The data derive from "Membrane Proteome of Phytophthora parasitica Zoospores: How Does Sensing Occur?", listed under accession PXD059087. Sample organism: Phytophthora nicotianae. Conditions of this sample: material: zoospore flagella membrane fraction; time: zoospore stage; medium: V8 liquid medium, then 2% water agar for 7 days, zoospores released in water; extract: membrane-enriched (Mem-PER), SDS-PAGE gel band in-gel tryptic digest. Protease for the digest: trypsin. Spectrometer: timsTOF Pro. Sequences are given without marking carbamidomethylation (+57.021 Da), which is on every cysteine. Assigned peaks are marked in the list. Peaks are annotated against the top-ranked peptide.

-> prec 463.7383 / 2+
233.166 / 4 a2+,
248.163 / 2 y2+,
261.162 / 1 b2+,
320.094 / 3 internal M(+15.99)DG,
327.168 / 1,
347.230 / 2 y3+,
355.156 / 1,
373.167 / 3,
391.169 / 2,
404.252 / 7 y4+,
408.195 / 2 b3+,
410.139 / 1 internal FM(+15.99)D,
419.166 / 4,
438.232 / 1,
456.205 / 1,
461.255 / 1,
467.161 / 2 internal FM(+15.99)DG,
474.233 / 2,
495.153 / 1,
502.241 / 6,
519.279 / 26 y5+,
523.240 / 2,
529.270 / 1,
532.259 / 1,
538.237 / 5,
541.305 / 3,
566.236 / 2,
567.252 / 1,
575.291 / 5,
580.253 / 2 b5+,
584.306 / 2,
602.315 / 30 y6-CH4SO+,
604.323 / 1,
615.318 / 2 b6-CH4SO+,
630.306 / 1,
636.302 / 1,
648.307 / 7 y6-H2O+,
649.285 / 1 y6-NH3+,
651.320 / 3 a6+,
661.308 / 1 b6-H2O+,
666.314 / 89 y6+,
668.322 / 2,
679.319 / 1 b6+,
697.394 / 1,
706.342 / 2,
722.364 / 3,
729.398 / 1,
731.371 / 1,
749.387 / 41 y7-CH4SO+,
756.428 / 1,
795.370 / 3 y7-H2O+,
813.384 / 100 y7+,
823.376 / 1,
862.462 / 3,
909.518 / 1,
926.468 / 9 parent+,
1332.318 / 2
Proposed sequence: LFM(+15.99)DGVTK [high, 99%]
Modifications: oxidation on M3
Elemental formula: C41H67N9O13S
Theoretical neutral mass: 925.4579 Da
Share of listed intensity explained: 83%
Bond coverage: 6 of 7
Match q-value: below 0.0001
Observed mass: 925.462 Da
Order not fixed by the main ion series: T7-K8